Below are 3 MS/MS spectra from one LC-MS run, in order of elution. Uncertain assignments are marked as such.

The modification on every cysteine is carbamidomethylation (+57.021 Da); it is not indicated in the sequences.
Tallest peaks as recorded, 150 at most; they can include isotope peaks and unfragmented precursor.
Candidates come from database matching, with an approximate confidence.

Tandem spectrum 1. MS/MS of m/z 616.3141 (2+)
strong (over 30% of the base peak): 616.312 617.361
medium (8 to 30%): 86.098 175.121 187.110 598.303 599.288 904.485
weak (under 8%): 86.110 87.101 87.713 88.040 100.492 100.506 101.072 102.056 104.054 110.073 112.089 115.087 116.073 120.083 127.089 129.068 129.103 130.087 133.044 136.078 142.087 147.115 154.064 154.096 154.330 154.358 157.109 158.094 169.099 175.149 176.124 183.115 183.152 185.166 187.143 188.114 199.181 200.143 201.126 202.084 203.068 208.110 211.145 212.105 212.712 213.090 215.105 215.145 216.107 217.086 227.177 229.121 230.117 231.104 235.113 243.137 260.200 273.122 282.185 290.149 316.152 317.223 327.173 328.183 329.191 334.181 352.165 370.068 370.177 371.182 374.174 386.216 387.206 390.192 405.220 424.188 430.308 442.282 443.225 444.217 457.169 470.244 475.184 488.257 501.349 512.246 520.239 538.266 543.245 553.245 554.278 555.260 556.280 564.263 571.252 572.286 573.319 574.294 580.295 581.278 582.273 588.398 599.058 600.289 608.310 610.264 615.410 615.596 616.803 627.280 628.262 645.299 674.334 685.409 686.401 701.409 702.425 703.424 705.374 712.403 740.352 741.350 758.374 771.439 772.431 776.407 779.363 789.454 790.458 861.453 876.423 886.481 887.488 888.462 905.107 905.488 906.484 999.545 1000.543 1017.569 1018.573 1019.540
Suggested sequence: unidentified

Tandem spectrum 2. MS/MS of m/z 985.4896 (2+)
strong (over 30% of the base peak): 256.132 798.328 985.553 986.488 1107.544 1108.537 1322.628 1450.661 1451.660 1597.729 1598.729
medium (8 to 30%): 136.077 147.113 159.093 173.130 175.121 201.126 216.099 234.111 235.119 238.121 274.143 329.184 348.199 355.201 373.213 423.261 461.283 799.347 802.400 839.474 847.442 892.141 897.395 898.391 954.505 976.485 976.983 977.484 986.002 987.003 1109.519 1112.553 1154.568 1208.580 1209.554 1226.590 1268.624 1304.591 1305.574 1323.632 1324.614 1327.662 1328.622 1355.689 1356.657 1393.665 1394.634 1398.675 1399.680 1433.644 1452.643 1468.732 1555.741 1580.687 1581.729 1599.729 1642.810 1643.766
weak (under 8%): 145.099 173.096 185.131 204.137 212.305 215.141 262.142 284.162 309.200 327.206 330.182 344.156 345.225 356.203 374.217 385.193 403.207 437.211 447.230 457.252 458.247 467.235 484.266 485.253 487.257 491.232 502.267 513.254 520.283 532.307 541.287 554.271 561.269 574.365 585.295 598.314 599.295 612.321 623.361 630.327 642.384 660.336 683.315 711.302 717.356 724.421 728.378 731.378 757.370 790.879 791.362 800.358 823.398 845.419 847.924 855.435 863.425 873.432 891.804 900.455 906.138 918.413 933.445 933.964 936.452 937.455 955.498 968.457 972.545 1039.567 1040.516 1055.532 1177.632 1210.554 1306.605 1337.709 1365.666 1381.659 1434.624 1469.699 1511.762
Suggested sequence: no confident match

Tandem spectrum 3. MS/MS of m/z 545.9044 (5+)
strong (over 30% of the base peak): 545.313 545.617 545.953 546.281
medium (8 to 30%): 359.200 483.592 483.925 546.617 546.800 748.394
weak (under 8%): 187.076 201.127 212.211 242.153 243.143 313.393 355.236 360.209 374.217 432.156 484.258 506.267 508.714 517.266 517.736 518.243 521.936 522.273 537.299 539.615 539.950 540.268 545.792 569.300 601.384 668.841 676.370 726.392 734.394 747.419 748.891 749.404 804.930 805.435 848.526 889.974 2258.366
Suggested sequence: LSEMPQTHHHALLLLGTVAGIFPDK
Certainty: 90%
Runners-up: none
Labelled peaks:
y(3) +PDK: 359.200
y(4) +F: 506.267
y(6) +GI: 676.370
y(7) +A: 747.419
y(7) 2+: 374.217
b(2) +LS: 201.127
b(13) 2+: 748.394
b(14) 2+ +L: 804.930
b(16) 2+ +LG: 889.974
int(AGI): 242.153
b(13) 2+ isotope: 748.891
b(14) 2+ isotope: 805.435

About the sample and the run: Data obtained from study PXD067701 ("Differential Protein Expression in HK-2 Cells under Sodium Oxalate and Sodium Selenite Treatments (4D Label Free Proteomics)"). Biological source: Homo sapiens. Experimental condition: strain: HK-2; material: cells; treatment: sodium oxalate. Digestion of the proteins employed trypsin. Spectra from Q Exactive, fragmentation method HCD.